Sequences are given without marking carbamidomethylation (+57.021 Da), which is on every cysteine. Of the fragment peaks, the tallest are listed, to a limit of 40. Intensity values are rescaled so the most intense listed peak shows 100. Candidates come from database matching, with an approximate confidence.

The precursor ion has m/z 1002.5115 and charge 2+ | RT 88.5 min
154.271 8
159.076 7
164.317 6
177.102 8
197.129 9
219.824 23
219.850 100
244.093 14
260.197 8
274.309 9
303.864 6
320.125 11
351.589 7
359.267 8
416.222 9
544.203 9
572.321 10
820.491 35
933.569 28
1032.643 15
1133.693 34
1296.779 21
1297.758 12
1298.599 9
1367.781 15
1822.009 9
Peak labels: 260.197 y2, 359.267 y3, 820.491 y7, 933.569 y8, 1032.643 y9, 1133.693 y10, 1367.781 y12, 244.093 b3, 159.076 a2, 320.125 int(GFD)
Proposed peptide: DAGFDMAYTVLGQYLVLK
Confidence in the match: 0.99
Also possible: -
Modifications: none
Chemical formula: C93H142N20O27S
Theoretical neutral mass: 2003.0074 Da
Mass error: +0.5 ppm
Share of listed intensity explained: 41%
Bonds covered: 8 of 17
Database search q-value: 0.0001
Neutral mass: 2003.008 Da

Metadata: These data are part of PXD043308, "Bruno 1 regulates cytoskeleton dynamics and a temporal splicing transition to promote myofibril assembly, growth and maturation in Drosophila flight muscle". The sample is from Drosophila melanogaster. The sample: material: flight muscle. The digest was prepared with trypsin. The instrument was Q Exactive HF, and the fragmentation method was HCD.